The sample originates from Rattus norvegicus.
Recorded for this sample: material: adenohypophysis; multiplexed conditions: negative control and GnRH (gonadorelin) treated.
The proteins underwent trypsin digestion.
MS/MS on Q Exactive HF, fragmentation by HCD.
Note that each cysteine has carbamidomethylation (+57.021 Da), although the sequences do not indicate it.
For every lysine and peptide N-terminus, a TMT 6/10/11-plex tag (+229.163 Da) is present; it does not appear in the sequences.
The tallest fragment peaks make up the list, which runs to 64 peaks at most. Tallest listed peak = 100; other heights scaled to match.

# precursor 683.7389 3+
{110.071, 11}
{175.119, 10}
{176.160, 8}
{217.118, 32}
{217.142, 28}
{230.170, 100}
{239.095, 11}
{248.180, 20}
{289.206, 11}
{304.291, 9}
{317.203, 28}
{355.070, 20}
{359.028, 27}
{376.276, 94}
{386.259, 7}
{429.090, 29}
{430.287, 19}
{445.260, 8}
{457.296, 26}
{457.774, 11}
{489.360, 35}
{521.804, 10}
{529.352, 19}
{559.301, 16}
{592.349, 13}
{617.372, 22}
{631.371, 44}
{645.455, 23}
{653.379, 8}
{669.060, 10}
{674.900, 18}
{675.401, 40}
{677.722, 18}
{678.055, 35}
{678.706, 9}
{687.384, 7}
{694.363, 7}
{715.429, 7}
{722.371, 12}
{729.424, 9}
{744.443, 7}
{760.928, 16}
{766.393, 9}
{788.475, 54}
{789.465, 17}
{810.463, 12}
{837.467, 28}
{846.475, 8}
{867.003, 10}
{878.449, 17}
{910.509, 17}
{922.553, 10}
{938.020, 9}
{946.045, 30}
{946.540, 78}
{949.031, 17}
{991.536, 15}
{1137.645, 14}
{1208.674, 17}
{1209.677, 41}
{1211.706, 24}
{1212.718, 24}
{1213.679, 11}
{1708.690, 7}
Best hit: SLVTNCKPVTDK (confidence 0.99)
Mods: only the fixed ones
Neutral mass: 2048.195 Da
Order not shown by the fragments: T4-N5, C6-K7, P8-V9, T10-D11
Ion assignments:
230.17,whole tag
289.21,a1
317.20,b1
376.28,y1
430.29,b2
529.35,b3
592.35,y3
631.37,b7(2+)
653.38,y7(2+)
678.06,p-NH3(3+)
729.42,b9(2+)
744.44,b5
760.93,y9(2+)
788.48,y5
810.46,y10(2+)
837.47,b11(2+)
867.00,y11(2+)